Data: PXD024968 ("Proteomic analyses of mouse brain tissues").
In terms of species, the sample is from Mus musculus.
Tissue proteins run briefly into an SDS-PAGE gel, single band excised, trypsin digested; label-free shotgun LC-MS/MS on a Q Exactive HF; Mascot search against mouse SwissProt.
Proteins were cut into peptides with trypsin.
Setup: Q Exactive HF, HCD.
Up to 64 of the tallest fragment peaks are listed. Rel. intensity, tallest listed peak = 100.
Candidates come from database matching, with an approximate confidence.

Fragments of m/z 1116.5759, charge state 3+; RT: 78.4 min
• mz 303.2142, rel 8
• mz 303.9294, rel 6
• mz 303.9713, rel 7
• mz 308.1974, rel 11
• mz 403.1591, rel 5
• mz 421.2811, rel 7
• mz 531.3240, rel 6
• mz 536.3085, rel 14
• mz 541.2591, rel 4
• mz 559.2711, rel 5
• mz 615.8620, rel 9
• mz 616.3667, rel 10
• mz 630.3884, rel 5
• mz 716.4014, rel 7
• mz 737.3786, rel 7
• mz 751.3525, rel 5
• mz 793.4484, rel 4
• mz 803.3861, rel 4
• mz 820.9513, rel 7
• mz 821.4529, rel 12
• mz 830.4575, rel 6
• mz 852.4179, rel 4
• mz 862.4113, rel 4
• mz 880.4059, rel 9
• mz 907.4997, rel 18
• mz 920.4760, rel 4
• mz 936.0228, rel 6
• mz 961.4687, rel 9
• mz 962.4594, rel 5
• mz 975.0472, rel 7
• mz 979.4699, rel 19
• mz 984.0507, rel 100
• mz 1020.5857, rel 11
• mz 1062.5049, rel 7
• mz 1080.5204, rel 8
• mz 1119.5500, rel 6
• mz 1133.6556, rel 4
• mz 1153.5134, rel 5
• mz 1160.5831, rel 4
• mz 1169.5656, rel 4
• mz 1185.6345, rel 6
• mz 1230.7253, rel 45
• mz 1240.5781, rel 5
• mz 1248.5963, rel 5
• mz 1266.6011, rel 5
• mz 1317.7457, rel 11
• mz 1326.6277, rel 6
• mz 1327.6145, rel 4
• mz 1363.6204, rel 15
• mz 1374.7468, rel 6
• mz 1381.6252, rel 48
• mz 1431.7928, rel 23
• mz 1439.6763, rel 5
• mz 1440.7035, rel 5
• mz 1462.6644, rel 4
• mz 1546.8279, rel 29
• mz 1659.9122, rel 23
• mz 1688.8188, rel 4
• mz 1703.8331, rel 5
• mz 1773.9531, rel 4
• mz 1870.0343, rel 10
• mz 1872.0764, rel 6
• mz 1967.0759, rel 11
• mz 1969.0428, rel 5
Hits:
1) EVSKDSAYVTWDPPIIDGGSPIINYVVEKR: high
Error: -0.8 ppm
Protein match: Titin (Ttn, A2ASS6)
Location: 21586-21615
Organism: Mus musculus
Order not fixed by the main ion series: E1-D5, S6-Y8, P14-I15, V27-E28, K29-R30
Matched peaks:
• mz 303.2142, rel 8, ion y2
• mz 303.9294, rel 6, ion n/a
• mz 303.9713, rel 7, ion n/a
• mz 308.1974, rel 11, ion PPI internal
• mz 403.1591, rel 5, ion TWD internal
• mz 421.2811, rel 7, ion PPII internal
• mz 531.3240, rel 6, ion y4
• mz 536.3085, rel 14, ion PPIID internal
• mz 541.2591, rel 4, ion b5-H2O
• mz 559.2711, rel 5, ion b5
• mz 615.8620, rel 9, ion y10^2
• mz 616.3667, rel 10, ion y10^2 M+1
• mz 630.3884, rel 5, ion y5
• mz 716.4014, rel 7, ion y13^2
• mz 737.3786, rel 7, ion n/a
• mz 751.3525, rel 5, ion n/a
• mz 793.4484, rel 4, ion y6
• mz 803.3861, rel 4, ion n/a
• mz 820.9513, rel 7, ion n/a
• mz 821.4529, rel 12, ion y15-H2O^2
• mz 830.4575, rel 6, ion y15^2
• mz 852.4179, rel 4, ion n/a
• mz 862.4113, rel 4, ion n/a
• mz 880.4059, rel 9, ion b8
• mz 907.4997, rel 18, ion y7
• mz 920.4760, rel 4, ion n/a
• mz 936.0228, rel 6, ion n/a
• mz 961.4687, rel 9, ion b9-H2O
• mz 962.4594, rel 5, ion b9-NH3
• mz 975.0472, rel 7, ion y18-H2O^2
• mz 979.4699, rel 19, ion b9
• mz 984.0507, rel 100, ion y18^2
• mz 1020.5857, rel 11, ion y8
• mz 1062.5049, rel 7, ion b10-H2O
• mz 1080.5204, rel 8, ion b10
• mz 1119.5500, rel 6, ion n/a
• mz 1133.6556, rel 4, ion y9
• mz 1153.5134, rel 5, ion n/a
• mz 1160.5831, rel 4, ion n/a
• mz 1169.5656, rel 4, ion n/a
• mz 1185.6345, rel 6, ion n/a
• mz 1230.7253, rel 45, ion y10
• mz 1240.5781, rel 5, ion n/a
• mz 1248.5963, rel 5, ion b11-H2O
• mz 1266.6011, rel 5, ion b11
• mz 1317.7457, rel 11, ion y11
• mz 1326.6277, rel 6, ion n/a
• mz 1327.6145, rel 4, ion n/a
• mz 1363.6204, rel 15, ion b12-H2O
• mz 1374.7468, rel 6, ion n/a
• mz 1381.6252, rel 48, ion b12
• mz 1431.7928, rel 23, ion y13
• mz 1439.6763, rel 5, ion n/a
• mz 1440.7035, rel 5, ion n/a
• mz 1462.6644, rel 4, ion n/a
• mz 1546.8279, rel 29, ion y14
• mz 1659.9122, rel 23, ion y15
• mz 1688.8188, rel 4, ion b15
• mz 1703.8331, rel 5, ion n/a
• mz 1773.9531, rel 4, ion n/a
• mz 1870.0343, rel 10, ion y17
• mz 1872.0764, rel 6, ion n/a
• mz 1967.0759, rel 11, ion y18
• mz 1969.0428, rel 5, ion n/a